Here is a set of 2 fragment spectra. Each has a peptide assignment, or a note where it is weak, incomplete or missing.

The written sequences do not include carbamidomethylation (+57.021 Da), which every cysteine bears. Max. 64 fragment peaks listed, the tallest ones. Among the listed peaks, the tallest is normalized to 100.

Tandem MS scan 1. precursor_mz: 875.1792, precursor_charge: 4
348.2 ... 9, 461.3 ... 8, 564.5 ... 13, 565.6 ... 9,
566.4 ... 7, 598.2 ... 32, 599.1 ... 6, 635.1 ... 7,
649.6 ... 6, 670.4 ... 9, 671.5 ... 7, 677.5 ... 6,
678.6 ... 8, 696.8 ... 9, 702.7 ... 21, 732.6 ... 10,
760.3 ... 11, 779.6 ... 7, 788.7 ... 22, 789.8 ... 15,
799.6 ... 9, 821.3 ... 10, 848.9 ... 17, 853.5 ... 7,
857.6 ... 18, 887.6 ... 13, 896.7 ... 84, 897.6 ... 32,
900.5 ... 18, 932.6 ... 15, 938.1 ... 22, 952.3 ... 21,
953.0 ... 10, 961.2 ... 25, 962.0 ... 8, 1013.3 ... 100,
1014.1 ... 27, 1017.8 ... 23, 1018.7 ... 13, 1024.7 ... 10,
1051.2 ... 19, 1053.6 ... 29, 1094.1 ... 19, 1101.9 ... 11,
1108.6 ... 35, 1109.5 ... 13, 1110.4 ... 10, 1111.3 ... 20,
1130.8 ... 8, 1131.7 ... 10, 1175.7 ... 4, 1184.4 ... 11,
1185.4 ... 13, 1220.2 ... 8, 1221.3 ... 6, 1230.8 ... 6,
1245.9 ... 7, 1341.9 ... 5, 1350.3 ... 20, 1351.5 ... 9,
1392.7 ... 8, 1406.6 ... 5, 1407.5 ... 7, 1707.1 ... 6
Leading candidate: AFELPKLPYAFDALEPHFDKETMEIHHDR with an M+1 precursor
Assignment confidence: 0.99
Peak labels:
348.2 ... 9 (b3), 461.3 ... 8 (b4), 564.5 ... 13 (y4), 565.6 ... 9 (unknown),
566.4 ... 7 (unknown), 598.2 ... 32 (y14+++), 599.1 ... 6 (unknown), 635.1 ... 7 (unknown),
649.6 ... 6 (unknown), 670.4 ... 9 (unknown), 671.5 ... 7 (unknown), 677.5 ... 6 (y5),
678.6 ... 8 (unknown), 696.8 ... 9 (unknown), 702.7 ... 21 (y17+++), 732.6 ... 10 (b13++),
760.3 ... 11 (unknown), 779.6 ... 7 (y12++), 788.7 ... 22 (unknown), 789.8 ... 15 (unknown),
799.6 ... 9 (b7), 821.3 ... 10 (unknown), 848.9 ... 17 (unknown), 853.5 ... 7 (b15++),
857.6 ... 18 (unknown), 887.6 ... 13 (y14-H2O++), 896.7 ... 84 (y14++ or b8), 897.6 ... 32 (unknown),
900.5 ... 18 (y22+++), 932.6 ... 15 (unknown), 938.1 ... 22 (y23+++), 952.3 ... 21 (unknown),
953.0 ... 10 (unknown), 961.2 ... 25 (y15++), 962.0 ... 8 (unknown), 1013.3 ... 100 (y25+++),
1014.1 ... 27 (unknown), 1017.8 ... 23 (y16++), 1018.7 ... 13 (unknown), 1024.7 ... 10 (unknown),
1051.2 ... 19 (unknown), 1053.6 ... 29 (unknown), 1094.1 ... 19 (unknown), 1101.9 ... 11 (unknown),
1108.6 ... 35 (b28+++), 1109.5 ... 13 (unknown), 1110.4 ... 10 (unknown), 1111.3 ... 20 (unknown),
1130.8 ... 8 (b10), 1131.7 ... 10 (unknown), 1175.7 ... 4 (unknown), 1184.4 ... 11 (y19++),
1185.4 ... 13 (unknown), 1220.2 ... 8 (unknown), 1221.3 ... 6 (unknown), 1230.8 ... 6 (unknown),
1245.9 ... 7 (unknown), 1341.9 ... 5 (unknown), 1350.3 ... 20 (unknown), 1351.5 ... 9 (unknown),
1392.7 ... 8 (b12), 1406.6 ... 5 (y23++), 1407.5 ... 7 (unknown), 1707.1 ... 6 (unknown)

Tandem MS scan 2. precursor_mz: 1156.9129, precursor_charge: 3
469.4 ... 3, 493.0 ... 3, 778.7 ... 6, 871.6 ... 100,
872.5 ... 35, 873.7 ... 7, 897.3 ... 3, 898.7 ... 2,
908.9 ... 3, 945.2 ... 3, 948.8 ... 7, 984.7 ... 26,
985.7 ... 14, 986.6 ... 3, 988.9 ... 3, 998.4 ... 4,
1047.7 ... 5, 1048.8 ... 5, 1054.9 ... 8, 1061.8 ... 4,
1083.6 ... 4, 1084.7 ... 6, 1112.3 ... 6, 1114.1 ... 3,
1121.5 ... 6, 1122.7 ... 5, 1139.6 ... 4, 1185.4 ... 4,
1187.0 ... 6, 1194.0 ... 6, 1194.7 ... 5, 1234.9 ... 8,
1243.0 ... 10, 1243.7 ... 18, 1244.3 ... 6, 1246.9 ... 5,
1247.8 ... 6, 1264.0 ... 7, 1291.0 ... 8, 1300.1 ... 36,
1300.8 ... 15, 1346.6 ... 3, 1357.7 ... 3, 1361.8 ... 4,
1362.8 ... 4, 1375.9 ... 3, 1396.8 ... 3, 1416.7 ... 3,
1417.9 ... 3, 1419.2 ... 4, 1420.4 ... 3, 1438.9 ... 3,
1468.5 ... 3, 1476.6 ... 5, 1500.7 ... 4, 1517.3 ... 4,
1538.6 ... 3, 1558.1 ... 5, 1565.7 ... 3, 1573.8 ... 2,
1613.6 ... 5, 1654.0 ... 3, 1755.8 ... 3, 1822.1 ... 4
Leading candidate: KLNIPIVGIVDTN(deam)CDPDEIDYVIPANDDAIR
Assignment confidence: 0.75
Peak labels:
469.4 ... 3 (b4), 493.0 ... 3 (y9++), 778.7 ... 6 (b7), 871.6 ... 100 (y8),
872.5 ... 35 (y8 13C), 873.7 ... 7 (unknown), 897.3 ... 3 (unknown), 898.7 ... 2 (unknown),
908.9 ... 3 (unknown), 945.2 ... 3 (unknown), 948.8 ... 7 (b9), 984.7 ... 26 (y9),
985.7 ... 14 (y9 13C), 986.6 ... 3 (unknown), 988.9 ... 3 (unknown), 998.4 ... 4 (b18++),
1047.7 ... 5 (unknown), 1048.8 ... 5 (unknown), 1054.9 ... 8 (b19++), 1061.8 ... 4 (unknown),
1083.6 ... 4 (y10), 1084.7 ... 6 (unknown), 1112.3 ... 6 (b20++), 1114.1 ... 3 (unknown),
1121.5 ... 6 (unknown), 1122.7 ... 5 (unknown), 1139.6 ... 4 (unknown), 1185.4 ... 4 (unknown),
1187.0 ... 6 (unknown), 1194.0 ... 6 (b21++), 1194.7 ... 5 (unknown), 1234.9 ... 8 (unknown),
1243.0 ... 10 (b22++), 1243.7 ... 18 (unknown), 1244.3 ... 6 (unknown), 1246.9 ... 5 (unknown),
1247.8 ... 6 (unknown), 1264.0 ... 7 (b12), 1291.0 ... 8 (b23-H2O++), 1300.1 ... 36 (b23++),
1300.8 ... 15 (unknown), 1346.6 ... 3 (y24++), 1357.7 ... 3 (unknown), 1361.8 ... 4 (y12),
1362.8 ... 4 (y12 13C), 1375.9 ... 3 (unknown), 1396.8 ... 3 (unknown), 1416.7 ... 3 (unknown),
1417.9 ... 3 (unknown), 1419.2 ... 4 (unknown), 1420.4 ... 3 (unknown), 1438.9 ... 3 (unknown),
1468.5 ... 3 (unknown), 1476.6 ... 5 (unknown), 1500.7 ... 4 (unknown), 1517.3 ... 4 (unknown),
1538.6 ... 3 (unknown), 1558.1 ... 5 (unknown), 1565.7 ... 3 (unknown), 1573.8 ... 2 (unknown),
1613.6 ... 5 (unknown), 1654.0 ... 3 (b15), 1755.8 ... 3 (unknown), 1822.1 ... 4 (unknown)

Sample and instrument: The sample derives from Staphylococcus aureus subsp. aureus str. Newman. The sample: strain: Newman; material: cells; medium: chemically defined medium without methionine; treatment: methionine addition after methionine deprivation; dose: 10 mM methionine. The proteins had been digested by trypsin. Fragments were measured at unit resolution, so match them within 0.5 m/z.